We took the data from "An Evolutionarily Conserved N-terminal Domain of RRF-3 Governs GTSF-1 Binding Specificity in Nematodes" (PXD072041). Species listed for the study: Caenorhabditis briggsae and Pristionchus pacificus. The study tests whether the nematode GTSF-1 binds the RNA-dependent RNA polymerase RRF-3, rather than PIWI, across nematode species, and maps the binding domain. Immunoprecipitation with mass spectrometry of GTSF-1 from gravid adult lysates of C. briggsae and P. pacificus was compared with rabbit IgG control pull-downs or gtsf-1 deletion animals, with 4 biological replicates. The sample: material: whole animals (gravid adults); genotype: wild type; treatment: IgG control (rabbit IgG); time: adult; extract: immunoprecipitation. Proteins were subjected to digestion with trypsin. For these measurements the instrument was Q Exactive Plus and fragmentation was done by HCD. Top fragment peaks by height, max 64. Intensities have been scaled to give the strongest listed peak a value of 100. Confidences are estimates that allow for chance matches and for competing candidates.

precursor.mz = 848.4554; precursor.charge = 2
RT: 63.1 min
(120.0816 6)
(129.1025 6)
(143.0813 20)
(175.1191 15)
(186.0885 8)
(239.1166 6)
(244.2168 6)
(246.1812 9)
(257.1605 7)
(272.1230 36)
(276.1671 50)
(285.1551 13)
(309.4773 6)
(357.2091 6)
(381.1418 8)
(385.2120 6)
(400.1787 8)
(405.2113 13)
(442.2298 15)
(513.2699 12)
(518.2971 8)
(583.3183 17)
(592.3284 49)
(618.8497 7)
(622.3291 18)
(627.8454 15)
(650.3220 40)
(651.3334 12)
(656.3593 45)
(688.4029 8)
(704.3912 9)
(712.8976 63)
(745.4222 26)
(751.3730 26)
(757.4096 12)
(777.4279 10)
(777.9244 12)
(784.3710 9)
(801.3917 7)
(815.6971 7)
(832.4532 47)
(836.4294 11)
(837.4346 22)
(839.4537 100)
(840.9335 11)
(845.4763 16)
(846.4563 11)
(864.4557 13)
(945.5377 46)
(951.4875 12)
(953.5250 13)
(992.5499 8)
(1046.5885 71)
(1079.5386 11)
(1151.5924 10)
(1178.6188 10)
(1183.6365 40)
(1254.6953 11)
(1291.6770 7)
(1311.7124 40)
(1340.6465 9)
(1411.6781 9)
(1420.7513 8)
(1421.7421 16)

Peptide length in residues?
It has 17 residues.

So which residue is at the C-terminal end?
R = arginine.

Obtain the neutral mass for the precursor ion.
Computed: 1694.896 Da. Method: (m/z − 1.00728) × 2.

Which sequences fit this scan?
- AAELGAHTLSGAVIETR (99%)

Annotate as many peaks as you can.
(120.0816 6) n/a
(129.1025 6) n/a
(143.0813 20) b2
(175.1191 15) y1
(186.0885 8) n/a
(239.1166 6) int(HT)
(244.2168 6) n/a
(246.1812 9) n/a
(257.1605 7) n/a
(272.1230 36) b3
(276.1671 50) y2
(285.1551 13) n/a
(309.4773 6) n/a
(357.2091 6) n/a
(381.1418 8) n/a
(385.2120 6) b4
(400.1787 8) n/a
(405.2113 13) y3
(442.2298 15) b5
(513.2699 12) b6
(518.2971 8) y4
(583.3183 17) y11-H2O++
(592.3284 49) y11++
(618.8497 7) y12-H2O++
(622.3291 18) a7
(627.8454 15) y12++
(650.3220 40) b7
(651.3334 12) n/a
(656.3593 45) y13++
(688.4029 8) y6
(704.3912 9) y14-NH3++
(712.8976 63) y14++
(745.4222 26) y7
(751.3730 26) b8
(757.4096 12) n/a
(777.4279 10) y15++
(777.9244 12) y15++ iso1
(784.3710 9) n/a
(801.3917 7) n/a
(815.6971 7) n/a
(832.4532 47) y8
(836.4294 11) n/a
(837.4346 22) n/a
(839.4537 100) prec-H2O++
(840.9335 11) n/a
(845.4763 16) n/a
(846.4563 11) b9-H2O
(864.4557 13) b9
(945.5377 46) y9
(951.4875 12) b10
(953.5250 13) n/a
(992.5499 8) n/a
(1046.5885 71) y10
(1079.5386 11) b12
(1151.5924 10) n/a
(1178.6188 10) b13
(1183.6365 40) y11
(1254.6953 11) y12
(1291.6770 7) b14
(1311.7124 40) y13
(1340.6465 9) n/a
(1411.6781 9) n/a
(1420.7513 8) b15
(1421.7421 16) n/a

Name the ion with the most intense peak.
m/z: 839.4537 | Ion: prec-H2O++ | Description: the whole peptide after loss of water

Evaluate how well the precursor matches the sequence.
That is an error of +0.6 ppm, since the calculated m/z is 848.4549.

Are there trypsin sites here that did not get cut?
No missed sites.